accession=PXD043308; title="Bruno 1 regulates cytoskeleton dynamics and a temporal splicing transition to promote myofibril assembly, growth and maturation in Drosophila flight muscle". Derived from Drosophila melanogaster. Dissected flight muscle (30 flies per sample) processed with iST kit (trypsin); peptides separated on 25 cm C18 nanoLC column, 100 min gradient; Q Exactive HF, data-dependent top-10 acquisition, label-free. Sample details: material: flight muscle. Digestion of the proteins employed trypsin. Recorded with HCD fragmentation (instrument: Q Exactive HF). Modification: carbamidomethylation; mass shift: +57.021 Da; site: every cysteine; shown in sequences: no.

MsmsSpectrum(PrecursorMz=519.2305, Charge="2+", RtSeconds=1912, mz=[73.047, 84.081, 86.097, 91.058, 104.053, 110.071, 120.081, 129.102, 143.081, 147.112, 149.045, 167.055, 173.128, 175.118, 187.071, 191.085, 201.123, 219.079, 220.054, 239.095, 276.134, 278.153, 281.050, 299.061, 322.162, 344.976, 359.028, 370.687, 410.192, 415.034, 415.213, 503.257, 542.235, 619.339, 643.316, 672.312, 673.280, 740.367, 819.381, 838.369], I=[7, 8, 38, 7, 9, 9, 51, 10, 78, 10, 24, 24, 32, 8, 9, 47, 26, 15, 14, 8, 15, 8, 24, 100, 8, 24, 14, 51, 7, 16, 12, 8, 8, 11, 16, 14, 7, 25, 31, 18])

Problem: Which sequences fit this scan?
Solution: SMFEQHMK (0.99)

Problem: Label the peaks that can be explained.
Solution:
y1+ 147.112
y2+ 278.153
y3+ 415.213
y5+ 672.312
y6+ 819.381
y6++ 410.192
b2+ 219.079
y1-H2O+ 129.102
a2+ 191.085
internal-FEQH 542.235
imm. K-NH3 84.081
imm. M 104.053
imm. H 110.071
imm. F 120.081

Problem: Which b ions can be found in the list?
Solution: b2.